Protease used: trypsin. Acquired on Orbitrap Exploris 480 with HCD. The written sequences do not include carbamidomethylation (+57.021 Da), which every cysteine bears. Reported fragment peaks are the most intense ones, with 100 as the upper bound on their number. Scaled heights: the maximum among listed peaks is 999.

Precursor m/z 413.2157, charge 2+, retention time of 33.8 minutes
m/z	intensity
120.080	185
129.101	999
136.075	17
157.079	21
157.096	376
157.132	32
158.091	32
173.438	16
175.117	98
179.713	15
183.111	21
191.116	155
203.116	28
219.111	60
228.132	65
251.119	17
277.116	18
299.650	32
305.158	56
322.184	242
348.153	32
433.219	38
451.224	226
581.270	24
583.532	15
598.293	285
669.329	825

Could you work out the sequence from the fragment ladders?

The precursor sits at m/z 413.2157 with charge 2+, so the neutral mass is 824.417 Da.

From a start of water plus a proton (19.018), the y ions read from the C-terminal end:
y1 175.117: +156.099 = R
y2 322.184: +147.067 = F
y3 451.224: +129.040 = E
y4 598.293: +147.069 = F
y5 669.329: +71.036 = A
Mass difference, last y ion to MH+: 156.10 = a gap, perhaps R, or G + V

Here is the b series, read from the N-terminus and starting from a proton (1.007):
b 157.096: +156.089 = a gap, perhaps R, or G + V
b 228.132: +71.036 = A

What the steps support is [156.089 Da]AFEFR; they leave the rest open.

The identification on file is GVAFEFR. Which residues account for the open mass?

The gap of 156.089 is GV, calculated 156.090.
Calculated mass 824.418 Da; observed 824.417 Da.

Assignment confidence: very strong
Matched peaks:
imm F: 120.080
a2: 129.101
b2: 157.096
y1-NH3: 158.091
y1: 175.117
internal-AF-CO: 191.116
internal-AF: 219.111
b3: 228.132
internal-FE: 277.116
y4++: 299.650
y2-NH3: 305.158
y2: 322.184
internal-AFE: 348.153
y3-H2O: 433.219
y3: 451.224
y4-NH3: 581.270
y4: 598.293
y5: 669.329